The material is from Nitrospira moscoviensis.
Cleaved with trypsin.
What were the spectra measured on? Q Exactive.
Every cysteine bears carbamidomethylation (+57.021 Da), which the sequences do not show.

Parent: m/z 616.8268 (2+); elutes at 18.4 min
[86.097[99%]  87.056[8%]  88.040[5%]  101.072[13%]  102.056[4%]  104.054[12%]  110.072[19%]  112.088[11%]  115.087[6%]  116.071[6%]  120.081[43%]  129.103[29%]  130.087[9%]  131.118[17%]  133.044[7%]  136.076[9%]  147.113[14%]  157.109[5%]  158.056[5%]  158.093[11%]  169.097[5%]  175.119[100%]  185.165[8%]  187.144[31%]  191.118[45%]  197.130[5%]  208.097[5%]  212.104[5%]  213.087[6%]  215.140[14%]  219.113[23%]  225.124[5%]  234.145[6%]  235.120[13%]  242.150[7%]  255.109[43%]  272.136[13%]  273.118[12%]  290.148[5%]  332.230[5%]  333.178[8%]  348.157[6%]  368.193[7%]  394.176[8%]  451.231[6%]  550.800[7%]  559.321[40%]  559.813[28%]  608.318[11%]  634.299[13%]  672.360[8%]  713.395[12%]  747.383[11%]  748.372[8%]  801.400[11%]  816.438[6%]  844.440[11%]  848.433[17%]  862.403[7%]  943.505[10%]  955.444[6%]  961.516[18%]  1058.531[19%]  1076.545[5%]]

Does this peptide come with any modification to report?
No.

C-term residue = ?
It is arginine (R).

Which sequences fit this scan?
DRLTINMVDR (0.99)

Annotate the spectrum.
86.097 -> imm L/I, 87.056 -> imm N, 88.040 -> a(1), 104.054 -> imm M, 112.088 -> imm R-NH3, 157.109 -> y(1)-H2O, 158.093 -> y(1)-NH3, 175.119 -> y(1), 187.144 -> int(LT-CO), 197.130 -> int(LT-H2O), 215.140 -> int(LT), 255.109 -> b(2)-NH3, 272.136 -> b(2), 273.118 -> y(2)-NH3, 290.148 -> y(2), 368.193 -> b(3)-NH3, 550.800 -> y(9)-NH3(2+), 608.318 -> p-NH3(2+), 634.299 -> y(5), 713.395 -> b(6), 747.383 -> y(6), 816.438 -> a(7), 844.440 -> b(7), 848.433 -> y(7), 943.505 -> b(8), 961.516 -> y(8), 1058.531 -> b(9)

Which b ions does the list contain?
b2, b6, b7, b8 and b9.